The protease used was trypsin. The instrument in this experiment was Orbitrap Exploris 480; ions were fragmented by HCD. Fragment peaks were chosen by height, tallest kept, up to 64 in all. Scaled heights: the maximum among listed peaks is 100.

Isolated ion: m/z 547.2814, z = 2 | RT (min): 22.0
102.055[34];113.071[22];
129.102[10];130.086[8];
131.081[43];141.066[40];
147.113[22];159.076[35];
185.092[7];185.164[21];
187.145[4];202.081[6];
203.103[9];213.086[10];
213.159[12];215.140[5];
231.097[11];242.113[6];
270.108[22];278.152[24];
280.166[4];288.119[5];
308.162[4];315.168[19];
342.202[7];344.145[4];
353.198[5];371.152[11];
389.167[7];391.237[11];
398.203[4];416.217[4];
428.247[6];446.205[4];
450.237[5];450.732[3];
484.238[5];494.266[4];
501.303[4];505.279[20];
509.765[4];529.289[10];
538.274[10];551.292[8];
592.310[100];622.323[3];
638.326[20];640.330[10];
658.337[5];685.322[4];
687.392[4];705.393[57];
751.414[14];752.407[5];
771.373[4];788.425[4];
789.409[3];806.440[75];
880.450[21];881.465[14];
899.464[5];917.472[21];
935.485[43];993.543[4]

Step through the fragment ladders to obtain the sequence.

For the precursor at m/z 547.2814 in charge state 2+, the neutral mass is 1092.548 Da.

y ions read from the C-terminal end; the starting point is water plus a proton (19.018):
y1 147.113: +128.095 = K
y2 278.152: +131.039 = M
y3 391.237: +113.085 = L/I
y4 505.279: +114.042 = N
y5 592.310: +87.031 = S
y6 705.393: +113.083 = L/I
y7 806.440: +101.047 = T
y8 935.485: +129.045 = E
The whole peptide (MH+) lies 158.07 above the last y ion, matching maybe A + S, or G + T; order not shown

Start at 1.007 (a proton) and follow the b series from the N-terminus:
b2 159.076: +158.069 = maybe A + S, or G + T; order not shown
b3 288.119: +129.043 = E
b4 389.167: +101.048 = T

Together the steps give [158.069]ETLSNLMK, with each open stretch written as its mass. Leu and Ile weigh the same, so both are written L.

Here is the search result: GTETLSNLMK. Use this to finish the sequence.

GT weighs 158.069, for the gap of 158.069.
Whole peptide: calculated 1092.549 Da, measured 1092.548.

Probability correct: 99%
Peak identities: {"y1": 147.113, "y2": 278.152, "y3": 391.237, "y4": 505.279, "y5": 592.310, "y6": 705.393, "y6++": 353.198, "y7": 806.440, "y8": 935.485, "b2": 159.076, "b3": 288.119, "b4": 389.167, "y1-H2O": 129.102, "y1-NH3": 130.086, "y7-H2O": 788.425, "y7-NH3": 789.409, "y8-H2O": 917.472, "y9-H2O++": 509.765, "b2-H2O": 141.066, "b3-H2O": 270.108, "b4-H2O": 371.152, "b5-H2O": 484.238, "a2": 131.081, "parent-H2O++": 538.274, "TL-CO internal": 187.145, "SN internal": 202.081, "TE-CO internal": 203.103, "TE-H2O internal": 213.086, "TL internal": 215.140, "TE internal": 231.097, "LSN internal": 315.168, "LSNL internal": 428.247, "SNLM internal": 446.205, "imm(E)": 102.055}
Probably mixed in: VLEISGVGYR (2+, m/z 546.81): b2 213.159, b3 342.202, y5 551.292, y6 638.326, y8 880.450